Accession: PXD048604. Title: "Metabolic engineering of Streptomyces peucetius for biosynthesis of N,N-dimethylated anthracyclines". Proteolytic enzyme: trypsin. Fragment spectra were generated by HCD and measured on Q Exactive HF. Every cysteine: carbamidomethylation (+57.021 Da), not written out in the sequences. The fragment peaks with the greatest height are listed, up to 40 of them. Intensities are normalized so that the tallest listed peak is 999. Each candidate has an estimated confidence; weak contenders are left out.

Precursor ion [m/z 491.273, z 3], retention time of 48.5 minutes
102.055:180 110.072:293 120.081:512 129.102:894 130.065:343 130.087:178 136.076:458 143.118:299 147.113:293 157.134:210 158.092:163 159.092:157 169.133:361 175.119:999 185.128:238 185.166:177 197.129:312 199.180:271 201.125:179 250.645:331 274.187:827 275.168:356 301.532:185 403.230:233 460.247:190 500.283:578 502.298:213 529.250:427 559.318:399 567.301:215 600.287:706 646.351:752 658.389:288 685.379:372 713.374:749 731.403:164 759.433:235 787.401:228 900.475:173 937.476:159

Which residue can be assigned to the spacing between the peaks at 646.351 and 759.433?
The gap amounts to 113.082; the matching residue is leucine or isoleucine (L/I) at residue mass 113.084.

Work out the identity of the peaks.
147.11: y1 +K
275.17: y3 +GA
502.30: y6 +GGI
559.32: y7 +G
646.35: y8 +S
759.43: y9 +L
529.25: b4
600.29: b5 +A
713.37: b6 +L
129.10: y1-H2O
130.09: y1-NH3
201.13: y2-NH3
685.38: a6
159.09: imm(W)

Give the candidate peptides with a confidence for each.
ARWDALLSGGGIGAK (almost certain, 99%)

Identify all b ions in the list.
b4, b5 and b6.